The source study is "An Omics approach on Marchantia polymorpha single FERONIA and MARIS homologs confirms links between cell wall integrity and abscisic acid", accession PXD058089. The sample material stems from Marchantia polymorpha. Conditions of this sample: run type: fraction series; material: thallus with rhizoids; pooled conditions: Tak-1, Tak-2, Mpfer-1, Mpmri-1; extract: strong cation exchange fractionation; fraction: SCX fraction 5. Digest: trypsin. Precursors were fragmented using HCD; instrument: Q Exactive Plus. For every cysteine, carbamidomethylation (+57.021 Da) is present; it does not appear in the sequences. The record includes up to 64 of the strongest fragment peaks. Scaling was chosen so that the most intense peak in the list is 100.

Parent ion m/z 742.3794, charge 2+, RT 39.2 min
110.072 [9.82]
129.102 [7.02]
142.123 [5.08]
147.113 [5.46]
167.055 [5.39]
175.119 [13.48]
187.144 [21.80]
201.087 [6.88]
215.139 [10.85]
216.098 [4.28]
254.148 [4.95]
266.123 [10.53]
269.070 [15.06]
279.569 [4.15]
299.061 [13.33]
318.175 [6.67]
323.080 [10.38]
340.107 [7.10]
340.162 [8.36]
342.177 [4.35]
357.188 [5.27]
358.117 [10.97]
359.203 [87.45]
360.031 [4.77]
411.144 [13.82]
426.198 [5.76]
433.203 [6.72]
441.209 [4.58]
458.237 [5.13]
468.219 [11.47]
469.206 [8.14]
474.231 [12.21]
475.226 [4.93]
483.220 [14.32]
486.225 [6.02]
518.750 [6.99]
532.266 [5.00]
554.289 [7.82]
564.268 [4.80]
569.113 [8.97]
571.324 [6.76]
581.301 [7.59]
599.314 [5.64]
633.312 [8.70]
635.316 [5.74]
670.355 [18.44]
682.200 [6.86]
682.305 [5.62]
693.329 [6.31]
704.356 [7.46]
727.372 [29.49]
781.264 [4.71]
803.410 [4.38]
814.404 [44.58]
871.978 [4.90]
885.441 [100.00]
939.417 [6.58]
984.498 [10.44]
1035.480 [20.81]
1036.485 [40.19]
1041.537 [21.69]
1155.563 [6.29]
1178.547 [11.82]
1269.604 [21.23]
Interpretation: ITGGNGVASGPVDPSR
Posterior probability: 0.99
Elemental formula: C61H102N20O23; Calculated mass: 1482.7427 Da; Precursor error: +1.1 ppm; Protein's organism: Marchantia polymorpha; Observed mass: 1482.744 Da; Residues the ladder does not order: I1-T2, G6-V7, P11-V12, P14-S15
Identified fragments:
175.119  y(1)
187.144  a(2)
215.139  b(2)
216.098  int TGG
254.148  b(3)-H2O
342.177  y(3)-NH3
359.203  y(3)
426.198  b(5)-NH3
474.231  y(4)
483.220  b(6)-NH3
581.301  b(7)-H2O
599.314  b(7)
635.316  y(14)^2
670.355  b(8)
727.372  y(7)
814.404  b(10)
885.441  y(9)
1041.537  y(11)
1155.563  y(12)
1269.604  y(14)